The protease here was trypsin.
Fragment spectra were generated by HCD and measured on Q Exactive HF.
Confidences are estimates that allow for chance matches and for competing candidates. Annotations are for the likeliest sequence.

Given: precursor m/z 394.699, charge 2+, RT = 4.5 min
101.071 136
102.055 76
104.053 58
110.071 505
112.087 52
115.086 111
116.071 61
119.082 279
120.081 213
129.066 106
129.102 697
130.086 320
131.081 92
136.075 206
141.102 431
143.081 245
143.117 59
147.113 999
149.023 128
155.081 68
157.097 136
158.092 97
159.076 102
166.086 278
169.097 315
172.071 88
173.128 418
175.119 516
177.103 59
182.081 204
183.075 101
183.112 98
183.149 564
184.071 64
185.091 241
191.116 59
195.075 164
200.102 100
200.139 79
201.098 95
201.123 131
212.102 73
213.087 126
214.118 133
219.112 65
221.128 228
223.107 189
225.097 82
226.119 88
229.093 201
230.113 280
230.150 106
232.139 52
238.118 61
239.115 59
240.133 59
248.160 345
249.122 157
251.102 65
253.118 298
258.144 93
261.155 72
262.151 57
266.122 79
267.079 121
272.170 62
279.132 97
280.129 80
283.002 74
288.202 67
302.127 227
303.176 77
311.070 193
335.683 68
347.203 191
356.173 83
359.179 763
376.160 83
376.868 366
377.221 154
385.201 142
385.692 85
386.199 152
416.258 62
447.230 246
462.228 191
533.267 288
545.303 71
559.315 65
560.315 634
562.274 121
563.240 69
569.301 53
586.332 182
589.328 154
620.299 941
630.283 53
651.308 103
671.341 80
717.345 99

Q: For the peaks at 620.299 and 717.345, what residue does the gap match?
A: The residue matching the gap of 97.046 is proline (P), residue mass 97.053.

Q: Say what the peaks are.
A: y1 at 175.119; y3 at 347.203; y4 at 462.228; y5 at 533.267; y6 at 620.299; y7 at 717.345; y7(2+) at 359.179; b2 at 169.097; y1-NH3 at 158.092; y4-NH3(2+) at 223.107; b3-H2O at 238.118; a2 at 141.102; precursor-H2O(2+) at 385.692; immonium R-NH3 at 112.087

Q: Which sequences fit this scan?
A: APSADTAR
Match confidence: confident

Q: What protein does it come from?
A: Spindlin interactor and repressor of chromatin-binding protein (SPINDOC, Q9BUA3), residues 100 to 107.

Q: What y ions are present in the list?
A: y1, y3, y4, y5, y6 and y7.